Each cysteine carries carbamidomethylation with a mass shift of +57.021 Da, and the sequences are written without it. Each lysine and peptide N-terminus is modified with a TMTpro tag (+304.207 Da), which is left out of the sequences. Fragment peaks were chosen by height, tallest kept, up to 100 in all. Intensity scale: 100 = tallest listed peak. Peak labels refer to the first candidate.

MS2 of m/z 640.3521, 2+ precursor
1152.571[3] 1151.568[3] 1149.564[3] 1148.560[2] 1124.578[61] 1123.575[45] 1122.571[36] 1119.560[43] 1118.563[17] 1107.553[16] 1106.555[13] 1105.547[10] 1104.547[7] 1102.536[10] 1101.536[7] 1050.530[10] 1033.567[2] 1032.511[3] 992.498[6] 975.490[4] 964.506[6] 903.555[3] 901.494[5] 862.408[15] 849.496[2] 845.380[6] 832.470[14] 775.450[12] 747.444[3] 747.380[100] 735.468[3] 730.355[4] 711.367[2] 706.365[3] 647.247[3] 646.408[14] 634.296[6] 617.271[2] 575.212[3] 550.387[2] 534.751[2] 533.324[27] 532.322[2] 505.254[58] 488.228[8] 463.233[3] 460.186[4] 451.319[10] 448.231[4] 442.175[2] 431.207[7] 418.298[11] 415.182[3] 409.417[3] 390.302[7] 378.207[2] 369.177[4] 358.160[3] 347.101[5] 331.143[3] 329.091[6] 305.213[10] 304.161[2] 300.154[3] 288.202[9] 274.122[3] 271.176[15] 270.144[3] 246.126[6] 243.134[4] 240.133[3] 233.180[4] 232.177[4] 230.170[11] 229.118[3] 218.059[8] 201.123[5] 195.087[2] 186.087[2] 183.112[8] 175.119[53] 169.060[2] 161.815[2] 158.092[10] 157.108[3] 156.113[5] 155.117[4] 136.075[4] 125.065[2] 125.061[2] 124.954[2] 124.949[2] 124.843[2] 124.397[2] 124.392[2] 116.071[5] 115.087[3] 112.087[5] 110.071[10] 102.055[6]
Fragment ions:
175.12 → y(1)+
288.20 → y(2)+
448.23 → y(3)+
505.25 → y(4)+
634.30 → y(5)+
747.38 → y(6)+
862.41 → y(7)+
418.30 → b(1)+
533.32 → b(2)+
646.41 → b(3)+
775.45 → b(4)+
832.47 → b(5)+
992.50 → b(6)+
157.11 → y(1)-H2O+
158.09 → y(1)-NH3+
271.18 → y(2)-NH3+
431.21 → y(3)-NH3+
488.23 → y(4)-NH3+
617.27 → y(5)-NH3+
730.36 → y(6)-NH3+
845.38 → y(7)-NH3+
390.30 → a(1)+
964.51 → a(6)+
201.12 → internal-DL-CO
218.06 → internal-GC
229.12 → internal-DL
243.13 → internal-LE
246.13 → internal-CI-CO
274.12 → internal-CI
300.15 → internal-LEG
329.09 → internal-EGC-H2O
331.14 → internal-GCI
347.10 → internal-EGC
358.16 → internal-DLE
415.18 → internal-DLEG
460.19 → internal-LEGC
102.06 → imm. E
112.09 → imm. R-NH3
305.21 → cleaved tag
Likeliest peptide: IDLEGCIR
How sure: very high, 99%
Modifications: only the fixed ones | Theoretical neutral mass: 1278.6927 Da | Explained intensity: 52% | Cleavages seen: 7 of 7 | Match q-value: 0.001 | Protein: Retinaldehyde dehydrogenase 3 (ALDH1A3, P47895) | Location: 132-139 | Species: Homo sapiens | Peptide ends: one end was not made by the enzyme | Stretches of unproven order: none

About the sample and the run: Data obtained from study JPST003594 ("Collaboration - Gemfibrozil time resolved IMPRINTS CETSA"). The origin of the sample is Homo sapiens. Experimental condition: strain: PC3; fraction: 7. The protease used was trypsin. Fragmentation: HCD; instrument: Q Exactive.